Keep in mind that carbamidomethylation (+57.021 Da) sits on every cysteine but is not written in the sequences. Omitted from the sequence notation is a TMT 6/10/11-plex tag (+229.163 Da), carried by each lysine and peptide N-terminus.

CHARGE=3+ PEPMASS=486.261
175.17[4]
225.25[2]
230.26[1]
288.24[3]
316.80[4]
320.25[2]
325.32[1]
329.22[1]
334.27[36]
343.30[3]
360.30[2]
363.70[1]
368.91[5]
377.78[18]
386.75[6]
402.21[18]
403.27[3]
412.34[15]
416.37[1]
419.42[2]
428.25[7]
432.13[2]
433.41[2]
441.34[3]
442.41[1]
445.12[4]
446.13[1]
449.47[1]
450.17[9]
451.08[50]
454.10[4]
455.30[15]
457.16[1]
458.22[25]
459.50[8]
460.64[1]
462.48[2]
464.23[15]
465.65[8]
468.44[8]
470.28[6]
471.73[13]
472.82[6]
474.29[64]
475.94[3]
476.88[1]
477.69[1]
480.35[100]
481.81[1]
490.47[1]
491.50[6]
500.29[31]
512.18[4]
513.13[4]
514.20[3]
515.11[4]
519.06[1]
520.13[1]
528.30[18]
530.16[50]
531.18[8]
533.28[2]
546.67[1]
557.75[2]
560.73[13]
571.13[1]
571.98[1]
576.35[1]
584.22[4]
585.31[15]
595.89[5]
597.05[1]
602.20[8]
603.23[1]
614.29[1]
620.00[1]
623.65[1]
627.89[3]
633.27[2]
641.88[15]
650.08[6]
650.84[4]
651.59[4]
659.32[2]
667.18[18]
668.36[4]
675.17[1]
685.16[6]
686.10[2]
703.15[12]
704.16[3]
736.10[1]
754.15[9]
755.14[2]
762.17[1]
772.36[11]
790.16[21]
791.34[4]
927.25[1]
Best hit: LDGSTSHQNLR
How sure: very high
Modified residues: only the fixed ones
Molecular formula: C57[13C]4H102N19[15N]O21
Calculated mass: 1455.7633 Da
Matched intensity: 60%
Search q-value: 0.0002
Source protein: Fibronectin type III and SPRY domain-containing protein 1 (Fsd1, Q7TPM6)
Residues: 272-282
Marked peaks:
- 175.17: y1+
- 288.24: y2+
- 402.21: y3+
- 530.16: y4+
- 667.18: y5+
- 334.27: y5++
- 754.15: y6+
- 377.78: y6++
- 428.25: y7++
- 471.73: y8++
- 500.29: y9++
- 557.75: y10++
- 458.22: b2+
- 515.11: b3+
- 602.20: b4+
- 703.15: b5+
- 790.16: b6+
- 464.23: b7++
- 528.30: b8++
- 585.31: b9++
- 641.88: b10++
- 512.18: y4-H2O+
- 513.13: y4-NH3+
- 584.22: b4-H2O+
- 455.30: b7-H2O++
- 480.35: prec-H2O+++
- 403.27: y3+ M+1
- 531.18: y4+ M+1
- 603.23: b4+ M+1
- 668.36: y5+ M+1
- 704.16: b5+ M+1
- 755.14: y6+ M+1
- 791.34: b6+ M+1

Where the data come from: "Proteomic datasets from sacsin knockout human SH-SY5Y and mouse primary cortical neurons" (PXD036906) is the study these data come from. The specimen is from Mus musculus. Proteins were proteolysed with trypsin. Tandem mass spectra were obtained by CID. Expect fragment mass errors of up to 0.5 m/z.